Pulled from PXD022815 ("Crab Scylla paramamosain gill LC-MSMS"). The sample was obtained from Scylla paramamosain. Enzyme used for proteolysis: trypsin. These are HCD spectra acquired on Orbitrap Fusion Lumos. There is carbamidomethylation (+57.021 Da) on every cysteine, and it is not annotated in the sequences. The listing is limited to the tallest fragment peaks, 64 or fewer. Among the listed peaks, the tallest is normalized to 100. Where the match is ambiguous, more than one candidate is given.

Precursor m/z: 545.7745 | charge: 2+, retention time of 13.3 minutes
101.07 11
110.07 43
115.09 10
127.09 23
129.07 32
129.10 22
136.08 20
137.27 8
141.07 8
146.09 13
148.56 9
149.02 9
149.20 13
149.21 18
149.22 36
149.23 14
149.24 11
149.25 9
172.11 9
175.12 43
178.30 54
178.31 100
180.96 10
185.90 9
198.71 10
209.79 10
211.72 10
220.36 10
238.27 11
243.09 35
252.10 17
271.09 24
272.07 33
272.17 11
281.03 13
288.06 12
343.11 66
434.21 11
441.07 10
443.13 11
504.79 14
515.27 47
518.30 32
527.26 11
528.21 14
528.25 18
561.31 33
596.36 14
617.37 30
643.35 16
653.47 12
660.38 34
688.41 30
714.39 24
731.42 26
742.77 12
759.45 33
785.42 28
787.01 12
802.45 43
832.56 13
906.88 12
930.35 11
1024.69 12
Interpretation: QCAAVTNK(carb)R 85%
PTMs: carbamylation on K8 | Monoisotopic mass: 1089.5349 Da | Precursor error: -0.4 ppm | Backbone bonds with an ion: 5 of 8 | Taxon: Scylla paramamosain | Neutral mass: 1089.534 Da
Assignments: 101.07 a1 | 175.12 y1 | 271.09 b2-H2O | 272.07 b2-NH3 | 343.11 b3-NH3 | 561.31 y4 | 643.35 y5-NH3 | 660.38 y5 | 714.39 y6-NH3 | 731.42 y6 | 785.42 y7-NH3 | 802.45 y7